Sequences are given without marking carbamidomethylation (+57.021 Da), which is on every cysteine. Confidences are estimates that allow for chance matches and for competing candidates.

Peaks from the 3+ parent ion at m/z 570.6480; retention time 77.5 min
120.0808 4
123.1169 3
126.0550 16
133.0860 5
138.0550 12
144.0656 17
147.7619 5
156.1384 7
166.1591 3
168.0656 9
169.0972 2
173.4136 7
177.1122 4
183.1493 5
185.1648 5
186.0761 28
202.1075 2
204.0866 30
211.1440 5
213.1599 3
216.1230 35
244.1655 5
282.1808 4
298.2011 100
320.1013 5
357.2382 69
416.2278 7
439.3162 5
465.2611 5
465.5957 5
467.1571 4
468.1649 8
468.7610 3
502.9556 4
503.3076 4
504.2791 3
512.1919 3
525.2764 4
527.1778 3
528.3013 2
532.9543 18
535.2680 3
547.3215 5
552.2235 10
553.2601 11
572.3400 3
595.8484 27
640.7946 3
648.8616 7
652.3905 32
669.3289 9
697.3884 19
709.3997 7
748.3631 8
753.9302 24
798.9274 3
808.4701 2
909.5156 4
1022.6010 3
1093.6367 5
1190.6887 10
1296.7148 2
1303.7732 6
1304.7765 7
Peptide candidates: unidentified

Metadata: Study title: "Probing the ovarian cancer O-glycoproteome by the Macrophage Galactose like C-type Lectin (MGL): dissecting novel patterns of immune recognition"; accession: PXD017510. Biological source: Homo sapiens. Recorded for this sample: strain: OVCAR-3; material: total cell lysate; genotype: COSMC knockout (SimpleCell); medium: RPMI 1640 with 10% fetal calf serum; health: ovarian cancer; extract: VVA lectin weak affinity chromatography Tn-glycopeptide enrichment. Peptides were generated by digestion with trypsin. The instrument in this experiment was Orbitrap Fusion; ions were fragmented by HCD.